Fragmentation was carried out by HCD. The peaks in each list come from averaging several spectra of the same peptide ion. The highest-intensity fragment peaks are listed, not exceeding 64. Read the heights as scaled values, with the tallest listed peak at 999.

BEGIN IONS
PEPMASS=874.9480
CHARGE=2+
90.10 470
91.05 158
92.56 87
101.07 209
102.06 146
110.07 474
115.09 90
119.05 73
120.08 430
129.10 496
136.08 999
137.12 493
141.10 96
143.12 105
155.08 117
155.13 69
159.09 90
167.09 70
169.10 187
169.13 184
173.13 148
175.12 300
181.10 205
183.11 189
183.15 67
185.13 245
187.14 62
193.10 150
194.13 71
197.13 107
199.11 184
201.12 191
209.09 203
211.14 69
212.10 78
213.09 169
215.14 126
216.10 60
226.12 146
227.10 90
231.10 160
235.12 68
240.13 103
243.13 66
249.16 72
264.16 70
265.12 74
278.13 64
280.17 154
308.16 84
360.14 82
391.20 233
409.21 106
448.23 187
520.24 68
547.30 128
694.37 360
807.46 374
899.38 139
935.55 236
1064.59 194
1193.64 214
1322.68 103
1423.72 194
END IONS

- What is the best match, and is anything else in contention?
  EPVTEEEKLFVAVCR (very high, 99%)

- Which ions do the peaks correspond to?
  102.06 = a1, 120.08 = Imm-F, 175.12 = y1, 199.11 = a2, 209.09 = b2-18, 227.10 = b2, 278.13 = y2, 308.16 = b3-18, 360.14 = TEE internal, 409.21 = b4-18, 448.23 = y4, 547.30 = y5, 694.37 = y6, 807.46 = y7, 935.55 = y8, 1064.59 = y9, 1193.64 = y10, 1322.68 = y11, 1423.72 = y12

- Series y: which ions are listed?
  y1, y2, y4, y5, y6, y7, y8, y9, y10, y11 and y12.

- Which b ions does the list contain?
  b2.

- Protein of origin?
  Macrodomain Ori protein (maoP, P0ADN2), residues 51 to 65.